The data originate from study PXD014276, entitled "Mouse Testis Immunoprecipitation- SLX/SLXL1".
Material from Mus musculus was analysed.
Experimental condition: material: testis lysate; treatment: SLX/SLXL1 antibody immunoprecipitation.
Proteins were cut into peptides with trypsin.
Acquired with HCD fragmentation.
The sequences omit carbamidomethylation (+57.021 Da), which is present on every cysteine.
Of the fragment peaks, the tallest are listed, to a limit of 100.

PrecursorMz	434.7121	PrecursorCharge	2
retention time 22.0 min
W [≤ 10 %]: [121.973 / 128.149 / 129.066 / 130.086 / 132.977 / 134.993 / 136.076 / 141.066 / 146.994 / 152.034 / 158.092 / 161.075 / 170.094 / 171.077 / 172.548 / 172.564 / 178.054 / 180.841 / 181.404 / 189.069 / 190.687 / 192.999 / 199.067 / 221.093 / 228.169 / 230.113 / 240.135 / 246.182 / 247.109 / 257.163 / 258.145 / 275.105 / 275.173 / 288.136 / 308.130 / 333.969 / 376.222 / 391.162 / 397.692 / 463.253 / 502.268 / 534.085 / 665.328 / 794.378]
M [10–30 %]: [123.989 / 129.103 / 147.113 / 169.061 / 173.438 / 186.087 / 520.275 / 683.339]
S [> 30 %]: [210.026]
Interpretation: GQYGSTQK (near certain)
Formula: C36H57N11O14
Theoretical neutral mass: 867.4086 Da
Precursor error: +1.2 ppm
Share of listed intensity explained: 39%
Organism: Mus musculus
Observed mass: 867.410 Da
Stretches of unproven order: G1-Q2
Matched peaks: y5 (520.275); y6 (683.339); b2-NH3 (169.061); b2 (186.087); y1-H2O (129.103); y1 (147.113); y2-NH3 (258.145); imm. Y (136.076); y1-NH3 (130.086); y4 (463.253); y2 (275.173); y3 (376.222); y2-H2O (257.163); y6-H2O (665.328); a2 (158.092); y7-NH3 (794.378); y7-NH3^2 (397.692); y5-H2O (502.268)